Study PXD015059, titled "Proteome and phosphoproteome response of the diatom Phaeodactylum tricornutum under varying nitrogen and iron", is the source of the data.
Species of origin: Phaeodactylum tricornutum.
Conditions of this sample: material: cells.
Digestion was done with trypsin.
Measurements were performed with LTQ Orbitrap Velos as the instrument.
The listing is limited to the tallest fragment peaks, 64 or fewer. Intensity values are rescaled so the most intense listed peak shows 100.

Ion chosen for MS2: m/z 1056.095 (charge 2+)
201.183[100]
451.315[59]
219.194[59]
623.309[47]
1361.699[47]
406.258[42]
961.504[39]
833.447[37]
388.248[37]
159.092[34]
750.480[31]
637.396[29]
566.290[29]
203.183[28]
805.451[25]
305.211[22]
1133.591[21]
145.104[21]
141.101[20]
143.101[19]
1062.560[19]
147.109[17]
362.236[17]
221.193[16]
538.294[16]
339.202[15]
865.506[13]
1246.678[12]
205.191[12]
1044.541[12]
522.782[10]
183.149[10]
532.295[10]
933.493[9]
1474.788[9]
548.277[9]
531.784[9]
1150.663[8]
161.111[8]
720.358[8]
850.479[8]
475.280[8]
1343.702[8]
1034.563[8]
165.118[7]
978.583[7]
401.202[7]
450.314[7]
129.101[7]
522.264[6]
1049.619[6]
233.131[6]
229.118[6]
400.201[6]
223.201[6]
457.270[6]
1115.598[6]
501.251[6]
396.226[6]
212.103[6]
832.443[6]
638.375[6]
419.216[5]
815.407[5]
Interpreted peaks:
y1 +K(itraq8)	451.315
y2 +W	637.396
y3 +L	750.480
y4 +D	865.506
y5 +L	978.583
y6 +A	1049.619
y7 +T	1150.663
b1 +(itraq8)-T	406.258
b2 +C(cam)	566.290
b3 +G	623.309
b4 +P	720.358
b5 +L	833.447
b6 +Q	961.504
b7 +T	1062.560
b8 +A	1133.591
b9 +L	1246.678
b10 +D	1361.699
b11 +L	1474.788
b2-H2O	548.277
b7-H2O	1044.541
b10-H2O	1343.702
a2	538.294
a5	805.451
a7	1034.563
LD internal	229.118
PLQ internal	339.202
GPLQ internal	396.226
TALD internal	401.202
immonium W	159.092
whole tag	305.211
Peptide: (itraq8)-TC(cam)GPLQTALDLWK(itraq8) - secure
Mods: an iTRAQ 8-plex tag on the N-terminus, carbamidomethylation on C2 and an iTRAQ 8-plex tag on K13
Elemental formula: C81[13C]14H155N23[15N]2O26S
Monoisotopic mass: 2110.1706 Da
Intensity explained: 55%
Bond coverage: 12 of 12
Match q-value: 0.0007
Protein: Ribulose bisphosphate carboxylase large chain (rbcL, Q9TK52)
Location: 456-468
Species: Phaeodactylum tricornutum
Observed mass: 2110.175 Da
Order taken from the database: none